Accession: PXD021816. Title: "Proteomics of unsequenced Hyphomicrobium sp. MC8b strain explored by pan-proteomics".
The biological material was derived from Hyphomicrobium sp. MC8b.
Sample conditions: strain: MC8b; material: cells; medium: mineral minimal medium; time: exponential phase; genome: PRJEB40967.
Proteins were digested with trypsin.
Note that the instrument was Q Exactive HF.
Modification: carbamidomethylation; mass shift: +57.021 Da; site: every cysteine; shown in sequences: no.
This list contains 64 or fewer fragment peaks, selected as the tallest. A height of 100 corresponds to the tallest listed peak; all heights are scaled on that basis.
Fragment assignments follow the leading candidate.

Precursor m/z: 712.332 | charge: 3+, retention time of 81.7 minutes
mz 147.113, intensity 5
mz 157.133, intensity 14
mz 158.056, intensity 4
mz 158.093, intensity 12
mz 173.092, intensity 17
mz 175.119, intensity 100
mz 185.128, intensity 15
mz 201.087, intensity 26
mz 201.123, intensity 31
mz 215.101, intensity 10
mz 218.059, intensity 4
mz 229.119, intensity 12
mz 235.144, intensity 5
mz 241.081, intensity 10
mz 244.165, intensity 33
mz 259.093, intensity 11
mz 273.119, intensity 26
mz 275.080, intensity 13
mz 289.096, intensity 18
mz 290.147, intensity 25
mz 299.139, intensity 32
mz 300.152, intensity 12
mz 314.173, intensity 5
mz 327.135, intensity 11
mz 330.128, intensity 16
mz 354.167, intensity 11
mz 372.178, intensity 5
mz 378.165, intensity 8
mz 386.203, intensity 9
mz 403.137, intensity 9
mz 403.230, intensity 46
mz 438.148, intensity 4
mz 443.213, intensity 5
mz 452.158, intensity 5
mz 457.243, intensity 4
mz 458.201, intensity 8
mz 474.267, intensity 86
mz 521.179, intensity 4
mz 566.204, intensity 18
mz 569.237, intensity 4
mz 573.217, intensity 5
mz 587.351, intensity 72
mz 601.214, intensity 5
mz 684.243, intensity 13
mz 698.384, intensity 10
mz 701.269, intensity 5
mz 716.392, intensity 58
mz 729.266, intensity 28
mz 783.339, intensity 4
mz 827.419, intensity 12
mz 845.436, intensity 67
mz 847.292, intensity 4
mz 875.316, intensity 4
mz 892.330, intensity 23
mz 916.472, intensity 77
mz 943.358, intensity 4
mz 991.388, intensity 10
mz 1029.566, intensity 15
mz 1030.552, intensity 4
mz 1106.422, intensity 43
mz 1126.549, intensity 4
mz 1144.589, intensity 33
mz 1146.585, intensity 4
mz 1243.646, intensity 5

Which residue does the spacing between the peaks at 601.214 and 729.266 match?
The match is glutamine (Q): gap 128.052, residue mass 128.059.

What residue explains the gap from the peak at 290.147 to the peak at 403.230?
It works out to 113.083, which fits leucine or isoleucine (L/I) (residue mass 113.084).

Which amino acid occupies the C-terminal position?
Arginine, i.e. R.

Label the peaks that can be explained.
  175.119 y1
  474.267 y4
  916.472 y8
  587.351 y5
  845.436 y7
  716.392 y6
  403.230 y3
  1106.422 b9
  1144.589 y10
  299.139 a2
  201.123 DI-CO internal
  729.266 b6
  273.119 y2-NH3
  201.087 AE internal
  290.147 y2
  892.330 b7
  289.096 CQ internal
  173.092 AE-CO internal
  330.128 AEQ[Deamidated] internal
  185.128 IA internal
  1029.566 y9
  157.133 IA-CO internal
  275.080 GGC internal
  827.419 y7-H2O
  158.093 y1-NH3
  229.119 DI internal
  259.093 EQ[Deamidated] internal
  327.135 b2
  354.167 EQ[Deamidated]L-H2O internal
  241.081 EQ[Deamidated]-H2O internal
  215.101 VD internal
  698.384 y6-H2O
  991.388 b8
  403.137 GGCQ internal
  386.203 y3-NH3
  378.165 YVD internal
  601.214 b5
  701.269 a6
  314.173 IAE internal
  372.178 EQ[Deamidated]L internal
  452.158 CQY internal
  1243.646 y11
  443.213 IAEQ[Deamidated] internal
  218.059 GC internal
  457.243 y4-NH3

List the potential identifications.
YYGGCQYVDIAEQ[Deamidated]LAIDR
Certainty: 99%